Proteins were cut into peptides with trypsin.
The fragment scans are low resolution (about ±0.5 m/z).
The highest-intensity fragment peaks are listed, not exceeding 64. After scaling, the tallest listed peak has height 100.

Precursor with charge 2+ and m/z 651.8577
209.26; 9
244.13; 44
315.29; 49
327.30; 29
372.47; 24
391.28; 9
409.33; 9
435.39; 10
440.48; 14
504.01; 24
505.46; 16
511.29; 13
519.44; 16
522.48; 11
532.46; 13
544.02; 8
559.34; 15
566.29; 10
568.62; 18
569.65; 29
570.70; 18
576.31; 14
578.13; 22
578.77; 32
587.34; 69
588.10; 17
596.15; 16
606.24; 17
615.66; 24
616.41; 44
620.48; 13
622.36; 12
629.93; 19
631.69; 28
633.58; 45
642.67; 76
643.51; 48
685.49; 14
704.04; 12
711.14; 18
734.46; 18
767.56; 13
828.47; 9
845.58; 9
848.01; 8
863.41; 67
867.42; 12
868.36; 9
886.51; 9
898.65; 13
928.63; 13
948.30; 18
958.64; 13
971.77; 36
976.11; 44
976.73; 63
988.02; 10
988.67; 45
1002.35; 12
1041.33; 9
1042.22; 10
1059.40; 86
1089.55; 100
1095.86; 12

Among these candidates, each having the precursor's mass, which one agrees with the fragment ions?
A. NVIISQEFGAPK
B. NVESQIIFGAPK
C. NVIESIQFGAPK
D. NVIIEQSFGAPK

It is D, NVIIEQSFGAPK.

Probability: 99%
Ion assignments: 244.13 y2, 315.29 y3, 372.47 y4, 519.44 y5, 606.24 y6, 734.46 y7, 863.41 y8, 976.73 y9, 1089.55 y10, 327.30 b3, 440.48 b4, 988.67 b9, 1059.40 b10, 767.56 b7-NH3, 642.67 precursor-H2O++